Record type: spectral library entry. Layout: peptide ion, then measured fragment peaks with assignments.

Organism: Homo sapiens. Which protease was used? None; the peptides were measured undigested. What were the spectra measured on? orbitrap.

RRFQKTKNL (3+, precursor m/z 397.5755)
110.071|6
112.087|4 "R-NH3 immonium"
115.087|2
129.102|54
132.102|12 "y1+"
133.061|7
136.075|4
141.102|3
157.108|4 "b2++"
165.102|6
166.086|5
184.073|5
187.108|6
187.121|3
191.082|11
200.139|3
201.123|3
203.080|5
209.092|6
212.092|6
212.140|2
227.029|4
229.118|6 "y2-NH3+"
239.154|9
240.135|3
246.145|2 "y2+"
252.486|3
254.162|4
256.127|3
271.188|4
279.156|2
279.897|2
294.673|3 "b4++"
294.856|5
296.183|4 "b2-NH3+"
315.536|6
315.863|14
320.682|3
347.873|7
353.877|10
382.241|10
391.724|4
400.237|11 "b6-H2O++"
400.729|6 "b6-NH3++"
408.751|4
415.208|7
422.748|3
443.251|5 "b3-NH3+"
451.230|4
457.752|3
459.292|11
460.278|5 "b3+"
464.285|5 "b7-H2O++"
478.284|4
481.805|4
494.812|4
499.804|3
504.282|3
512.794|4
521.307|3 "b8-H2O++"
529.287|3
530.311|18 "b8++"
543.315|4
546.315|3
571.309|10 "b4-NH3+"
588.336|11 "b4+"
657.383|3
699.404|16 "b5-NH3+"
716.430|16 "b5+"
738.415|9
755.440|11
756.426|3
772.459|5
775.458|4
782.443|4
789.483|13 "a6+"
799.469|3 "b6-H2O+"
800.453|5 "b6-NH3+"
817.480|13 "b6+"
834.508|63
886.527|2
901.548|8
907.541|14
910.520|3
926.564|8
928.547|19 "b7-NH3+"
945.574|90 "b7+"
963.585|13
998.603|20
1014.595|21
1024.578|16
1025.555|8
1042.590|89 "b8-NH3+"
1043.577|6
1060.601|100
1077.627|62
1127.678|40
1145.689|58
1173.686|17
1179.518|3
Probability: 0.99

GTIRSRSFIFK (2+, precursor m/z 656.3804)
110.071|4
120.081|16 "F immonium"
129.066|2
129.102|11 "y1-H2O+"
130.086|5 "y1-NH3+"
136.076|8
147.113|7 "y1+"
159.076|1 "b2+"
165.055|1
166.086|2
169.061|2
182.081|2
186.087|6
203.081|2
225.134|1
276.171|2 "y2-H2O+"
294.181|9 "y2+"
365.720|1
428.261|1 "b4+"
509.301|1
628.414|3
629.373|1
634.366|4
647.376|5 "prec-H2O++"
654.366|2 "b6-NH3+"
671.397|3 "b6+"
711.296|1
723.391|1
741.400|6 "b7-NH3+"
756.404|2
758.426|2 "b7+"
777.307|1
842.462|2
860.475|14
863.472|1
874.356|2
875.362|7
877.493|5
884.501|3 "y7+"
888.468|21 "b8-NH3+"
895.477|2
905.495|6 "b8+"
948.561|2
961.391|2
962.394|7
973.557|14
990.583|12 "a9+"
1001.553|14 "b9-NH3+"
1006.546|1
1018.581|5 "b9+"
1023.574|3 "y8-NH3+"
1036.590|8
1120.626|5
1125.458|8
1136.658|1 "y9-NH3+"
1137.653|8 "a10+"
1139.633|3
1148.620|4 "b10-NH3+"
1165.651|13 "b10+"
1166.638|2
1179.553|1
1183.657|74
1249.712|2
1268.733|2
1276.712|2
1281.733|2
1294.728|23
1311.752|100 "prec+"
Probability: 0.99

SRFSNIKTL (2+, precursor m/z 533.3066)
110.071|6
115.087|2
120.081|14 "F immonium"
129.102|90
132.102|14 "y1+"
136.076|9
150.058|2
151.087|2
159.077|2
166.086|2
167.118|8
169.134|2
185.129|3
187.144|6
191.118|3
197.165|4
199.108|3
200.140|2
203.080|6
215.139|5 "y2-H2O+"
219.134|2
227.031|2
227.103|5
227.114|11 "b2-NH3+"
230.150|3
233.150|16 "y2+"
240.135|1
242.187|2
243.134|1
264.172|2
281.155|1
292.166|2
314.135|2
330.677|2
343.233|2 "y3-H2O+"
349.152|3 "int. FSN"
359.640|2
361.245|2 "y3+"
374.144|2
374.183|2 "b3-NH3+"
382.643|1
387.239|4
388.151|2
396.157|1
402.147|2
405.249|6
408.722|2 "b7-NH3++"
410.165|3
414.204|1
424.162|2
426.241|2
428.178|3
438.675|3
461.214|2 "b4-NH3+"
478.241|6 "b4+"
487.273|3
489.696|2
495.268|4
497.313|2
511.212|2
530.235|1
557.246|2
562.273|1
564.288|11 "a5+"
572.832|2
575.257|5 "b5-NH3+"
592.284|84 "b5+"
609.312|2
620.308|2
632.251|2
642.308|1
647.364|2
659.364|2
677.373|100 "a6+"
679.341|2
688.343|3 "b6-NH3+"
692.377|3
700.363|1
704.385|2
705.368|36 "b6+"
715.307|2
718.374|2
722.394|38
748.349|2
749.351|5
821.297|4
833.463|50 "b7+"
846.405|7
860.349|4
865.326|9
872.473|24
898.483|6
904.338|6
916.499|7 "b8-H2O+"
922.345|18
934.510|30 "b8+"
948.363|5
966.376|24
1034.575|2
1065.439|5
Probability: 0.99